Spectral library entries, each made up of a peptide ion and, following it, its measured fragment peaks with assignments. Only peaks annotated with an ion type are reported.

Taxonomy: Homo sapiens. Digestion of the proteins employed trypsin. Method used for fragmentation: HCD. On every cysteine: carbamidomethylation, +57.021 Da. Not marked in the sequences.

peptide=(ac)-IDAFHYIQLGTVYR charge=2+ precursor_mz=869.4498
Peak: 1112.622 / 100 <y9>
Peak: 342.164 / 81 <b3>
Peak: 949.545 / 68 <y8>
Peak: 626.294 / 59 <b5>
Peak: 836.459 / 54 <y7>
Peak: 110.072 / 45 <imm H>
Peak: 1249.661 / 44 <y10>
Peak: 734.385 / 23 <y12^2>
Peak: 271.127 / 22 <b2>
Peak: 175.119 / 16 <y1>
Peak: 120.081 / 10 <imm F>
Peak: 136.076 / 9 <imm Y>
How sure: 99%

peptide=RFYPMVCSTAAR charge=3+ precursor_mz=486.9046
Peak: 695.334 / 100 <b5>
Peak: 665.304 / 93 <y6>
Peak: 467.241 / 68 <b3>
Peak: 505.273 / 58 <y5>
Peak: 794.402 / 36 <b6>
Peak: 764.372 / 29 <y7>
Peak: 418.240 / 22 <y4>
Peak: 133.043 / 22 <imm C(cam)>
Peak: 667.341 / 19 <a5>
Peak: 766.409 / 19 <a6>
Peak: 282.650 / 17 <b4^2>
Peak: 175.119 / 14 <y1>
Peak: 317.193 / 13 <y3>
Peak: 333.155 / 11 <y6^2>
Peak: 647.291 / 5 <y6-H2O>
Peak: 246.157 / 4 <y2>
Peak: 895.413 / 4 <y8>
Peak: 439.246 / 4 <a3>
Peak: 120.081 / 2 <imm F>
Peak: 136.076 / 2 <imm Y>
Peak: 324.148 / 2 <y6-H2O^2>
How sure: 99%

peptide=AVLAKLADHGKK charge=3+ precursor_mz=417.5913
Peak: 143.118 / 100 <a2>
Peak: 129.102 / 67 <y1-H2O>
Peak: 540.831 / 61 <y10^2>
Peak: 768.435 / 40 <y7>
Peak: 171.113 / 34 <b2>
Peak: 484.287 / 29 <y9^2>
Peak: 469.288 / 26 <y4>
Peak: 448.768 / 24 <y8^2>
Peak: 655.353 / 24 <y6>
Peak: 531.827 / 16 <y10-H2O^2>
Peak: 157.134 / 16 <internal LA-CO>
Peak: 185.129 / 15 <internal LA>
Peak: 200.139 / 14 <internal AK>
Peak: 147.113 / 14 <y1>
Peak: 360.889 / 11 <y10^3>
Peak: 475.285 / 11 <y9-H2O^2>
Peak: 750.427 / 11 <y7-H2O>
Peak: 130.086 / 9 <y1-NH3>
Peak: 332.227 / 8 <y3>
Peak: 426.306 / 8 <internal LAKL>
Peak: 896.530 / 8 <y8>
Peak: 637.343 / 7 <y6-H2O>
Peak: 393.911 / 7 <y11^3>
Peak: 313.221 / 7 <internal LAK>
Peak: 584.314 / 7 <y5>
Peak: 440.259 / 7 <y8-NH3^2>
Peak: 439.763 / 6 <y8-H2O^2>
Peak: 110.072 / 6 <imm H>
How sure: 99%

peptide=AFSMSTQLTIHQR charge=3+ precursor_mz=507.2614
Peak: 120.081 / 100 <imm F>
Peak: 191.118 / 85 <a2>
Peak: 651.336 / 51 <y11^2>
Peak: 654.369 / 46 <y5>
Peak: 542.300 / 32 <y9^2>
Peak: 767.454 / 28 <y6>
Peak: 440.237 / 27 <y3>
Peak: 219.113 / 25 <b2>
Peak: 553.321 / 19 <y4>
Peak: 191.085 / 19 <internal SM-CO>
Peak: 1083.590 / 18 <y9>
Peak: 895.511 / 18 <y7>
Peak: 607.820 / 14 <y10^2>
Peak: 303.177 / 14 <y2>
Peak: 219.080 / 12 <internal SM>
Peak: 498.784 / 9 <y8^2>
Peak: 996.561 / 9 <y8>
Peak: 306.145 / 8 <b3>
Peak: 110.072 / 8 <imm H>
Peak: 175.119 / 7 <y1>
Peak: 439.746 / 7 <y7-NH3^2>
Peak: 642.328 / 6 <y11-H2O^2>
Peak: 104.053 / 6 <imm M>
Peak: 288.135 / 5 <b3-H2O>
Peak: 101.071 / 5 <imm Q>
Peak: 230.113 / 5 <internal TQ>
Peak: 533.791 / 4 <y9-NH3^2>
Peak: 306.112 / 4 <internal SMS>
Peak: 317.147 / 3 <internal STQ>
Peak: 189.087 / 3 <internal ST>
How sure: 99%

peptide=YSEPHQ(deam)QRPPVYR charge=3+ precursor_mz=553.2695
Peak: 639.835 / 100 <y10^2>
Peak: 136.075 / 53 <imm Y>
Peak: 426.891 / 29 <y10^3>
Peak: 631.345 / 28 <y5>
Peak: 458.257 / 26 <y7^2>
Peak: 747.871 / 25 <y12^2>
Peak: 233.089 / 25 <b2-H2O>
Peak: 591.309 / 24 <y9^2>
Peak: 522.778 / 22 <y8^2>
Peak: 223.106 / 18 <a2>
Peak: 704.361 / 16 <y11^2>
Peak: 175.118 / 14 <y1>
Peak: 235.116 / 13 <internal PH>
Peak: 695.351 / 12 <y11-H2O^2>
Peak: 362.133 / 6 <b3-H2O>
Peak: 648.315 / 4 <internal PHQ(deam)QR>
Peak: 547.263 / 4 <precursor-H2O^3>
Peak: 582.795 / 4 <y9-NH3^2>
Peak: 110.071 / 4 <imm H>
Peak: 738.875 / 4 <y12-H2O^2>
Peak: 739.366 / 4 <y12-NH3^2>
Peak: 251.100 / 3 <b2>
How sure: 85%
Other contenders: YSEPHQQ(deam)RPPVYR (15%)